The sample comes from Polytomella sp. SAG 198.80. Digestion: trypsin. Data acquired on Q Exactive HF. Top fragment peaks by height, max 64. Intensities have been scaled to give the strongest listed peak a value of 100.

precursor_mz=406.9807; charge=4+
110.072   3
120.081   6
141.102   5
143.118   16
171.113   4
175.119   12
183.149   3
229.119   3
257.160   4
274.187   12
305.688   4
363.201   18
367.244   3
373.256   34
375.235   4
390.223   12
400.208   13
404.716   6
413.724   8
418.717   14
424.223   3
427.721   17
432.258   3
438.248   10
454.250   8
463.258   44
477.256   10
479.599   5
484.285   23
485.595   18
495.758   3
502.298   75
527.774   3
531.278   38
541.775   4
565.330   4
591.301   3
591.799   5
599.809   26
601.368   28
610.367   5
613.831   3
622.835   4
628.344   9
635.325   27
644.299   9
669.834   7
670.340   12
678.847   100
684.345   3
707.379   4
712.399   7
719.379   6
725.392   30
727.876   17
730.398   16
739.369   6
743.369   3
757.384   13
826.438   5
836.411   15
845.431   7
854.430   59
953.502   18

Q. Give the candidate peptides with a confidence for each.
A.
- AVPIRKDDEVEVVR (0.99)

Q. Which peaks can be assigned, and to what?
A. {"a2": 143.118, "b2": 171.113, "y1": 175.119, "y2-NH3": 257.160, "y2": 274.187, "PIR internal": 367.244, "y3": 373.256, "y4-H2O": 484.285, "y4": 502.298, "y5": 601.368, "PIRKD internal": 610.367, "y10-H2O++": 613.831, "y10++": 622.835, "y6-H2O": 712.399, "y12-NH3++": 719.379, "PIRKDD internal": 725.392, "y7": 845.431}